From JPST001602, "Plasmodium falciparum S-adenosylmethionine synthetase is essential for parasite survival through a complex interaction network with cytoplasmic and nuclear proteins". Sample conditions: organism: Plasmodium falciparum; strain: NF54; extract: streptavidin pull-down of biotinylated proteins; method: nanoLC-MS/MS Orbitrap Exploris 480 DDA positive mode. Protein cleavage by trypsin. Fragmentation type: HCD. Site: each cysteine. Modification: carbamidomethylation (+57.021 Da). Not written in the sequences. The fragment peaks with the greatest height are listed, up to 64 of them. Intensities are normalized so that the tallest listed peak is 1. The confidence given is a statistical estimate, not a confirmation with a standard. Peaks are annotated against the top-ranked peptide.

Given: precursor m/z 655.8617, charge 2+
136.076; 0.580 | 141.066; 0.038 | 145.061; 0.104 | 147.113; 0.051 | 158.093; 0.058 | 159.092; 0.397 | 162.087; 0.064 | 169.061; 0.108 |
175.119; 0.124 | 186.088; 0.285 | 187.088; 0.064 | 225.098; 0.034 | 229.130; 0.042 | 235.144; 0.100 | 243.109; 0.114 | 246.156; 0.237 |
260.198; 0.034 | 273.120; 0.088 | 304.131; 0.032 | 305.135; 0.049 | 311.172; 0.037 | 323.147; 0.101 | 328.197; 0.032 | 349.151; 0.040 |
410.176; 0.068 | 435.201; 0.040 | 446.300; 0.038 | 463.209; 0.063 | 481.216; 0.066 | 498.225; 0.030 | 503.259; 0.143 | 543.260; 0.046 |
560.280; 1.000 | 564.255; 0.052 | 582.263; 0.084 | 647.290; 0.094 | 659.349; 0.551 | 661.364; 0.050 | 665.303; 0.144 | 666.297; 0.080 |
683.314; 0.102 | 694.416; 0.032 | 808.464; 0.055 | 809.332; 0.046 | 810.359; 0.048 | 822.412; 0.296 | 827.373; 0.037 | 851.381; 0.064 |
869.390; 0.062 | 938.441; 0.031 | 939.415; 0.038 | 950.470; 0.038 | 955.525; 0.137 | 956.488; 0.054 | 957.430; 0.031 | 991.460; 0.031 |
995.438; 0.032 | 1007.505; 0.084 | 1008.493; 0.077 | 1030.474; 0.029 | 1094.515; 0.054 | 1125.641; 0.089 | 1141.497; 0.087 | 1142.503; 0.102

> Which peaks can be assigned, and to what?
147.113 is y1, 158.093 is a2, 169.061 is b2-NH3, 186.088 is b2, 225.098 is b3-H2O, 243.109 is b3, 260.198 is y2, 446.300 is y4, 503.259 is b5, 694.416 is y6, 808.464 is y7, 955.525 is y8, 1125.641 is y10

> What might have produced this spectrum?
GQGIFNTFSVLK (confidence 99%)
Further peaks fit a co-eluting peptide: NAHSATTWSGQYVGGAEAR/3 at m/z 654.98, with 175.119 is y1, 246.156 is y2, 323.147 is b3, 410.176 is b4, 481.216 is b5, 560.280 is y6, 582.263 is b6, 659.349 is y7, 683.314 is b7, 822.412 is y8, 869.390 is b8, 950.470 is y9